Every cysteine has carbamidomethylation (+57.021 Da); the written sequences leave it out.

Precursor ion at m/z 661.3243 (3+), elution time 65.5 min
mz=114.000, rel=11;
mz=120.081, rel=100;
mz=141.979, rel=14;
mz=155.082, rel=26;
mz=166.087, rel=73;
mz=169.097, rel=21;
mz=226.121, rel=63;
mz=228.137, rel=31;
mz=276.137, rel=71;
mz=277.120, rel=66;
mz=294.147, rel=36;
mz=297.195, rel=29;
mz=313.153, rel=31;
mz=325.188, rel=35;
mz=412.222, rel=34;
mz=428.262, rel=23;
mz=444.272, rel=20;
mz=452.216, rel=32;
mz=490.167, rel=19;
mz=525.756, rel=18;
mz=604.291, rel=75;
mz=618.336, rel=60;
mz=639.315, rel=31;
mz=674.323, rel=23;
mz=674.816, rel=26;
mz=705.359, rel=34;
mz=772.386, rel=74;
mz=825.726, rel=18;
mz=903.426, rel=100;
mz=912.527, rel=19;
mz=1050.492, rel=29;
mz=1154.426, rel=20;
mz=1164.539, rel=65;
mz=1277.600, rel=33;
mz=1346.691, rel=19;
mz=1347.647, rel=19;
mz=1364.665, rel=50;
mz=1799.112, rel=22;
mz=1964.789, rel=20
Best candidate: GQRFDPAMFNISPGAVQF - 99%
Chemical formula: C90H132N24O25S | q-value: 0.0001 | Source protein: NudC domain-containing protein 3 (NUDCD3, Q8IVD9) | Location: 344-361 | Organism: Homo sapiens | Order not fixed by the main ion series: G1-D5, P6-A7, P13-V16
Peak assignments: y1 166.09 | y2 294.15 | y6 618.34 | y7 705.36 | b5 604.29 | b7 772.39 | b8 903.43 | b8 2+ 452.22 | b9 1050.49 | b9 2+ 525.76 | b10 1164.54 | b11 1277.60 | b11 2+ 639.32 | b12 1364.67 | y2-H2O 276.14 | y2-NH3 277.12 | b12-NH3 1347.65 | b12-NH3 2+ 674.32 | int(PG) 155.08 | int(PA) 169.10 | int(PGA) 226.12 | int(NI) 228.14 | int(SPGA) 313.15 | int(PGAV) 325.19 | int(NISP) 412.22 | immonium F 120.08

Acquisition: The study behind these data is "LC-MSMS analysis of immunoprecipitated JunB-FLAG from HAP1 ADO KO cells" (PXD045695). Origin (species): Homo sapiens. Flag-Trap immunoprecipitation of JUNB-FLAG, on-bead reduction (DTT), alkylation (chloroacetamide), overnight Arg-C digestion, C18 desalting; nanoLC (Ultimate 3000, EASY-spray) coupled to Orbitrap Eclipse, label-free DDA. Sample details: strain: HAP1; material: cells; genotype: ADO knockout, transfected with JUNB-FLAG plasmid; health: chronic myelogenous leukemia derived cell line; treatment: non-targeting control siRNA; dose: 25 nM siRNA; medium: IMDM; extract: JUNB-FLAG immunoprecipitation (Flag-Trap), Arg-C digest. Peptides were fragmented with HCD and the spectra were recorded on Orbitrap Eclipse.